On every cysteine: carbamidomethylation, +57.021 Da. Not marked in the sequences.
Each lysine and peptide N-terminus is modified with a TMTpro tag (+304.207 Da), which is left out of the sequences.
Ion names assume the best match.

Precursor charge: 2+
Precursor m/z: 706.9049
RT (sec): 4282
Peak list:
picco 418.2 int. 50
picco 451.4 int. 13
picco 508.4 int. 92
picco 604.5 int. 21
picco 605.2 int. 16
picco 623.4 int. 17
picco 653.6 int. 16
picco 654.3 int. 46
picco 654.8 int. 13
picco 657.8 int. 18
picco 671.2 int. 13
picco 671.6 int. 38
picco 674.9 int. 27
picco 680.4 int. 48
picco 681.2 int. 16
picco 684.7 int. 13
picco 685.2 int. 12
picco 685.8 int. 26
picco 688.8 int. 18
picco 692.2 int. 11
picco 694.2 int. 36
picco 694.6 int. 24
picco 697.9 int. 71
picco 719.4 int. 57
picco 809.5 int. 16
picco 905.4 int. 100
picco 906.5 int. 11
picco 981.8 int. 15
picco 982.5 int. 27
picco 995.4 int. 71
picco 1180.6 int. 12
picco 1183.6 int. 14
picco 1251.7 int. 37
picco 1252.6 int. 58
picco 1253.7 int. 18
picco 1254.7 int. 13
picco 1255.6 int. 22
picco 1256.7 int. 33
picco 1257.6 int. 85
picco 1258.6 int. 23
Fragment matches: 451.4 = y1 +K, 508.4 = y2 +G, 623.4 = y3 +D, 694.2 = y4 +A, 809.5 = y5 +D, 995.4 = y6 +W, 418.2 = b1 +L, 604.5 = b2 +W, 719.4 = b3 +D, 905.4 = b5 +AD, 697.9 = p-18^2, 906.5 = b5 iso1
Best candidate: LWDADGK [very high]
Formula: C52[13C]14H103N11[15N]4O18 | Monoisotopic mass: 1411.7957 Da | Precursor error: -0.3 ppm | Explained intensity: 44% | Bond coverage: 6 of 6 | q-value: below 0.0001 | Taxon: Streptomyces formicae

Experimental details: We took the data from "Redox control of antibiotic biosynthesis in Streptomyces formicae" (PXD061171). The sample under study is from Streptomyces formicae. Conditions of this sample: material: whole-cell biomass; medium: SFM agar; time: 5 days growth. Cleaved with trypsin. Acquired on Orbitrap Eclipse with CID. Fragment tolerance: 0.5 m/z.